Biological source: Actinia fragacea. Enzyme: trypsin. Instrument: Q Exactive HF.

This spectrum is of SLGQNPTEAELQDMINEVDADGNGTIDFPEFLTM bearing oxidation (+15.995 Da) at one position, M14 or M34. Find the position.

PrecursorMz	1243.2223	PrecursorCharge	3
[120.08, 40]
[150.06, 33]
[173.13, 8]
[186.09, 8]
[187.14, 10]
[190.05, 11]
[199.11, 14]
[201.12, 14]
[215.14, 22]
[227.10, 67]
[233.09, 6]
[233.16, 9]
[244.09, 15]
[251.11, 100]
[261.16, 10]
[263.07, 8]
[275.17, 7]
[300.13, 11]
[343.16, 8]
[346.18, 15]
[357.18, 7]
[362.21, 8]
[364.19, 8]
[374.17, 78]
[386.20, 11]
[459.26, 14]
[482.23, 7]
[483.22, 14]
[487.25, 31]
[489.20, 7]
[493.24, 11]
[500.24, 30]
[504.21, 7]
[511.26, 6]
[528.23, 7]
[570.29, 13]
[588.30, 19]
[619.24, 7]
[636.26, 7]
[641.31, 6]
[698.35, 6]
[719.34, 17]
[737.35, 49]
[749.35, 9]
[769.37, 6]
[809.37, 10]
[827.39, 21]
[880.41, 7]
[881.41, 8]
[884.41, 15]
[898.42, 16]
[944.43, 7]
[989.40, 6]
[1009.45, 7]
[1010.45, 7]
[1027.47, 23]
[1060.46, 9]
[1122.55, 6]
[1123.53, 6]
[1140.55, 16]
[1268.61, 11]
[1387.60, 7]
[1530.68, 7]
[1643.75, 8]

The modification lies on M14, hence SLGQNPTEAELQDM(+15.99)INEVDADGNGTIDFPEFLTM. The modification must be on M14, not on M34, to fit y1 at 150.06, y2 at 251.11 and y6 at 737.35.

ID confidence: 0.99
Annotated peaks: 120.08 is immonium F | 150.06 is y1 | 173.13 is a2 | 186.09 is int(GQ) | 187.14 is int(TI-CO) | 199.11 is int(PT) | 201.12 is b2 | 215.14 is int(TI) | 227.10 is int(PE) | 233.09 is y2-H2O | 233.16 is int(FL-CO) | 244.09 is int(QD) | 251.11 is y2 | 261.16 is int(FL) | 263.07 is int(DM(+15.99)) | 300.13 is int(GQN) | 343.16 is int(NEV) | 346.18 is y3-H2O | 357.18 is int(LQD) | 362.21 is int(FLT) | 364.19 is y3 | 374.17 is int(FPE) | 386.20 is b4 | 482.23 is b5-H2O | 483.22 is b5-NH3 | 487.25 is int(PEFL) | 489.20 is int(DFPE) | 493.24 is y4-H2O | 500.24 is b5 | 504.21 is int(LQDM(+15.99)) | 511.26 is y4 | 528.23 is int(PTEAE) | 588.30 is int(PEFLT) | 641.31 is int(PTEAEL) | 698.35 is b7 | 719.34 is y6-H2O | 737.35 is y6 | 809.37 is b8-H2O | 827.39 is b8 | 880.41 is b9-H2O | 881.41 is b9-NH3 | 884.41 is y7 | 898.42 is b9 | 1009.45 is b10-H2O | 1010.45 is b10-H2O iso1 | 1027.47 is b10 | 1122.55 is b11-H2O | 1123.53 is b11-NH3 | 1140.55 is b11 | 1268.61 is b12 | 1530.68 is b14 | 1643.75 is b15